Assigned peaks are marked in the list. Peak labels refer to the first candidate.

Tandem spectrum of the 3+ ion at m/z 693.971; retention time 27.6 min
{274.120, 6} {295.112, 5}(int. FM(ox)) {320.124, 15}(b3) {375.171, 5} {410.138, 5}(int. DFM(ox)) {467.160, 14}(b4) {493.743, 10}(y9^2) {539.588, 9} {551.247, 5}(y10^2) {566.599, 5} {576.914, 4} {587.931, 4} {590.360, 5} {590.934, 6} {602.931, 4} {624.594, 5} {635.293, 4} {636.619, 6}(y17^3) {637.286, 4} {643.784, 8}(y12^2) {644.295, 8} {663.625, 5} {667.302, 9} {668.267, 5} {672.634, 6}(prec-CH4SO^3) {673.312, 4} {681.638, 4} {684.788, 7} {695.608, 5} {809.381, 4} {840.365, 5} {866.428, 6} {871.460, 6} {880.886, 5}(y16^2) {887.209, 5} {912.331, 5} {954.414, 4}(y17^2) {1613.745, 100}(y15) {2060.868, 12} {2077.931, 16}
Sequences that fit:
#1 GDFM(ox)PMVANDGPHYGDNVK | highly likely
Mods: oxidation on M4
Elemental formula: C89H130N24O30S2
Calculated monoisotopic mass: 2078.8826 Da
Bond coverage: 6 of 18
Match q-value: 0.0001
Organism: Brucella abortus
Stretches of unproven order: G1-D2, P5-V7, A8-N9, G11-K19

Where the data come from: The sample was obtained from Brucella abortus. Sample conditions: material: cell lysate; extract: Strep-tag affinity pull-down of MpcA (MagStrep XT beads). The proteins underwent trypsin digestion. MS/MS acquired on timsTOF Pro.